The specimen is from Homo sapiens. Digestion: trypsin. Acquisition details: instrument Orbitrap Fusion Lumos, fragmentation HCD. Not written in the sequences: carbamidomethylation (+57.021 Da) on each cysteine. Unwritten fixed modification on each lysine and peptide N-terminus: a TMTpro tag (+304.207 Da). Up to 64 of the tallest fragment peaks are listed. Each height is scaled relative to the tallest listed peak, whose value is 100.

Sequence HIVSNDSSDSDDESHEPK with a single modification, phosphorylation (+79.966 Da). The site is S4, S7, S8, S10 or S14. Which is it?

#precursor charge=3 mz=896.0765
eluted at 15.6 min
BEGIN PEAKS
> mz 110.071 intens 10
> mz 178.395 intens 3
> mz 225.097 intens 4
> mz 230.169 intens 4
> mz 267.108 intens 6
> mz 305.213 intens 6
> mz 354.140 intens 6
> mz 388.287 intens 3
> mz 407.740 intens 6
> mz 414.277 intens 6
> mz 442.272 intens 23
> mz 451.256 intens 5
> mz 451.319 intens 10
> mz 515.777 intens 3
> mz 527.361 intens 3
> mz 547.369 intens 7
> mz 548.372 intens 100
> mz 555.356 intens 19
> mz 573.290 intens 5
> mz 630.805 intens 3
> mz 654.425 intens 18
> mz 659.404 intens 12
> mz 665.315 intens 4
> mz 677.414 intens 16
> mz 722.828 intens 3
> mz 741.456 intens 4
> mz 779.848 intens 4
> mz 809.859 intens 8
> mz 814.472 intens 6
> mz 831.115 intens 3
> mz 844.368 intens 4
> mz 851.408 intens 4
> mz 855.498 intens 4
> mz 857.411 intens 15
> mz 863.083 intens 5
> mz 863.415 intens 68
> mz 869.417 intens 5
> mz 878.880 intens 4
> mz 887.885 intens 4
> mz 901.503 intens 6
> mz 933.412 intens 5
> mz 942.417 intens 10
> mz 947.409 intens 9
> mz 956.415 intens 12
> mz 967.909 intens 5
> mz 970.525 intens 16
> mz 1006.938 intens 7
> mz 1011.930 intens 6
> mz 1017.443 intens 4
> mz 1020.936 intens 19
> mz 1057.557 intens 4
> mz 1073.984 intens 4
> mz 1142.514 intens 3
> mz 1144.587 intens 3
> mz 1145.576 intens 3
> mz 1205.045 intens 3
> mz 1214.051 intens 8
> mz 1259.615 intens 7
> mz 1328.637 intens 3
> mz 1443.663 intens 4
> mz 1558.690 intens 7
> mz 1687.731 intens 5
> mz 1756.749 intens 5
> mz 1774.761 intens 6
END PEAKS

Agreement with b8+ at 1144.587 and b9+ at 1259.615 is found for S10 but not for S8. Fits S10, not S7: b7+ at 1057.557, b8+ at 1144.587 and b9+ at 1259.615. ion(s): y5++ at 451.256, y7++ at 573.290 and y5+ at 901.503 | fits: S10 | does not fit: S14. The modification sits at S10, so the peptide is HIVSNDSSDS[Phospho]DDESHEPK.

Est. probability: 0.99
Fragment annotation: immonium H 110.071; int(SH) 225.097; int(HE) 267.108; intact tag 305.213; int(ESH) 354.140; y4++ 407.740; a1+ 414.277; b1+ 442.272; y5++ 451.256; y1+ 451.319; y6++ 515.777; a2+ 527.361; y2+ 548.372; b2+ 555.356; y7++ 573.290; y8++ 630.805; b3+ 654.425; y3-H2O+ 659.404; y9-H3PO4++ 665.315; y3+ 677.414; y10-H3PO4++ 722.828; b4+ 741.456; b12-H3PO4++ 779.848; y12-H3PO4++ 809.859; y4+ 814.472; b13-H3PO4++ 844.368; b5+ 855.498; precursor-H3PO4+++ 863.415; b14-H3PO4++ 887.885; y5+ 901.503; b15-H3PO4++ 956.415; y15-H3PO4++ 967.909; b6+ 970.525; y16-H3PO4++ 1017.443; b16-H3PO4++ 1020.936; b7+ 1057.557; y17-H3PO4++ 1073.984; b8+ 1144.587; y7+ 1145.576; b9+ 1259.615; b10-H3PO4+ 1328.637; b11-H3PO4+ 1443.663; b12-H3PO4+ 1558.690; b13-H3PO4+ 1687.731; b14-H3PO4+ 1774.761